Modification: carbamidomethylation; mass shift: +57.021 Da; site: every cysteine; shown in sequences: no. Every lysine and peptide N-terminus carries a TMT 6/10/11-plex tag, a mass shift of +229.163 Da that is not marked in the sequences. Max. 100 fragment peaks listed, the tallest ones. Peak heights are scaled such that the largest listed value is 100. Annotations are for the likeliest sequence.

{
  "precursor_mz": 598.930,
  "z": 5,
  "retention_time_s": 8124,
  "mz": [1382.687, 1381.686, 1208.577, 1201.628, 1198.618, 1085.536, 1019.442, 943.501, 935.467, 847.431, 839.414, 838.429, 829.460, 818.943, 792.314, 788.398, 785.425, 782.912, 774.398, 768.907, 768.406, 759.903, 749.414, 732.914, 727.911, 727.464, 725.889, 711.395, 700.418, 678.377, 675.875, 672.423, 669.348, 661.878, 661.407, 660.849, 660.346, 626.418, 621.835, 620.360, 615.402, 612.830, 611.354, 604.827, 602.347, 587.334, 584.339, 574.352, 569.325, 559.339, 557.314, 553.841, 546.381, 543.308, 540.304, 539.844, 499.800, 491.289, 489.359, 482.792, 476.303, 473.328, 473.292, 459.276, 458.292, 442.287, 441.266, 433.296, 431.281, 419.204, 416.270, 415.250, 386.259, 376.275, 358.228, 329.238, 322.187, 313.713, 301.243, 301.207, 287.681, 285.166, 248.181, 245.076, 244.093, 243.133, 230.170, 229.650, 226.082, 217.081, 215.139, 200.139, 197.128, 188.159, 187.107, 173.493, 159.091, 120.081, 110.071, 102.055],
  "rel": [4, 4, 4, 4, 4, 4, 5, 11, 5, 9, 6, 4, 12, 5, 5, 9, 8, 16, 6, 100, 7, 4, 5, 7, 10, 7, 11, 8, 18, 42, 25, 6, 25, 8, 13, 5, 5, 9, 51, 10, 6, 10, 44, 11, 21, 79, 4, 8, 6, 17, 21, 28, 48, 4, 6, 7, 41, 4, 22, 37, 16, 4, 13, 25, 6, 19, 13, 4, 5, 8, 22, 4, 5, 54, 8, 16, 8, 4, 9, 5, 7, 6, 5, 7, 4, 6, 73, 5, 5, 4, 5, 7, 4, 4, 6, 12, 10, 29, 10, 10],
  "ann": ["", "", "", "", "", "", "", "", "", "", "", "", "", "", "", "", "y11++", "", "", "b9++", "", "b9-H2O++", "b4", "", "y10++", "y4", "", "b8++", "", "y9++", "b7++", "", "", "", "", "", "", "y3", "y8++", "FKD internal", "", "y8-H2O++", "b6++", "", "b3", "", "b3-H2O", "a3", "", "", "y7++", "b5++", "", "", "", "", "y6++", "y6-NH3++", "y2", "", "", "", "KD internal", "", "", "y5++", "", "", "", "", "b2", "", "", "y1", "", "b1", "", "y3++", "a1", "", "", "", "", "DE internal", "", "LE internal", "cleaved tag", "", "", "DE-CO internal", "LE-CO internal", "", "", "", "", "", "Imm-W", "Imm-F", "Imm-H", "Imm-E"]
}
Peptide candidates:
- VSWFKDEADVLEDDRTHIK: near certain
Chemical formula: C126[13C]12H215N30[15N]3O40 | Share of listed intensity explained: 56% | Cleavages seen: 18 of 18 | Order not shown by the fragments: none
Looks chimeric with: AGTQIENIEEDFRDGLK, 4+, precursor 599.07. Ions: b2 358.228, b3 459.276, y3 546.381, b4 587.334, y4 661.407, b5 700.418, b6 829.460, b7 943.501

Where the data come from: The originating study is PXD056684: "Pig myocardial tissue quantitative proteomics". The biological source of the sample is Sus scrofa domesticus. Conditions of this sample: strain: Large White; material: myocardial tissue. Cleavage enzyme: trypsin. Spectra were recorded on Orbitrap Fusion using HCD fragmentation.